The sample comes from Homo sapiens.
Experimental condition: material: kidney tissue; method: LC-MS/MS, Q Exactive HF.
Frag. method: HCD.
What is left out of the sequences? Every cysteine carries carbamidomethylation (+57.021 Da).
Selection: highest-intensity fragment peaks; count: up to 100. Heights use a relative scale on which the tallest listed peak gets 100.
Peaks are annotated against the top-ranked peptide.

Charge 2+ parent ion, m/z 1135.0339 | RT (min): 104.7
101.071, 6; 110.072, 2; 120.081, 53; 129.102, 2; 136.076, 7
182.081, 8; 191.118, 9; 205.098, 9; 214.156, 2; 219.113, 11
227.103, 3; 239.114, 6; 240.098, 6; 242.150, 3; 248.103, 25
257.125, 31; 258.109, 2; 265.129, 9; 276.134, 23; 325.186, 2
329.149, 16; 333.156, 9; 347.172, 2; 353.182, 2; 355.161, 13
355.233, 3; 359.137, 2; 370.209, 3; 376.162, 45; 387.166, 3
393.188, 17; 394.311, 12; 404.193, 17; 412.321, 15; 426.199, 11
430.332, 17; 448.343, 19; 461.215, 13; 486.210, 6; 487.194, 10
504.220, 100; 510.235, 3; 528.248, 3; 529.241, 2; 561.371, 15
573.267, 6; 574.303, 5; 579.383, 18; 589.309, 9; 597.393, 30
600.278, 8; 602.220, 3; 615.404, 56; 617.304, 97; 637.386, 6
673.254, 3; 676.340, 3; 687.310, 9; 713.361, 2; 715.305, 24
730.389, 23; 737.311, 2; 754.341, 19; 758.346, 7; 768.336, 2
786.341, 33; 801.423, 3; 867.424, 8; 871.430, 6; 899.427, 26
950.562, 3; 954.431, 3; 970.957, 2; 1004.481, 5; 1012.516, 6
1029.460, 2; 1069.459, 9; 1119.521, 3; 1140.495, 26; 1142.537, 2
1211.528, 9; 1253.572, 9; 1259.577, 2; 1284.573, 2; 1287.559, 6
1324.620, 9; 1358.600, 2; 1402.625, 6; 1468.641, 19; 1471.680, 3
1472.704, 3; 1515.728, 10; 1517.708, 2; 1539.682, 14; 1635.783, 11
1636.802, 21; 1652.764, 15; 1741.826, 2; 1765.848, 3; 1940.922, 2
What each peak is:
- 101.071: Imm-Q
- 110.072: Imm-H
- 120.081: Imm-F
- 136.076: Imm-Y
- 182.081: y1+
- 191.118: int AF-CO
- 214.156: int QI-CO
- 219.113: int AF
- 227.103: int PE
- 240.098: int EQ-H2O
- 242.150: int QI
- 248.103: b2+
- 257.125: int QQ
- 258.109: int EQ
- 276.134: int FQ
- 329.149: y2+
- 347.172: int QAF
- 355.161: int PEQ
- 355.233: int QIL
- 359.137: b3-NH3+
- 370.209: int QQI
- 376.162: b3+
- 404.193: int FQQ
- 426.199: int PEQA
- 486.210: b4-H2O+
- 487.194: b4-NH3+
- 504.220: b4+
- 510.235: y4-H2O+
- 528.248: y4+
- 529.241: int YDHL
- 573.267: int PEQAF
- 589.309: a5+
- 600.278: b5-NH3+
- 617.304: b5+
- 713.361: b6-NH3+
- 730.389: b6+
- 737.311: y6-NH3+
- 754.341: y6+
- 801.423: b7+
- 867.424: y7+
- 970.957: b17++
- 1004.481: y8+
- 1119.521: y9+
- 1402.625: b12+
- 1468.641: y12+
- 1515.728: b13+
- 1539.682: y13+
- 1652.764: y14+
- 1741.826: b15+
- 1765.848: y15+
- 1940.922: b17+
Plausible peptides:
1. [Carbamyl]-GFQQILAGEYDHLPEQAFY [0.99]
Theoretical neutral mass: 2268.0487 Da; Intensity explained: 57%; Backbone bonds with an ion: 13 of 18; Source protein: ATP synthase F(1) complex subunit beta, mitochondrial (ATP5F1B, P06576); Location: 490-508; Organism: Homo sapiens; Neutral mass: 2268.053 Da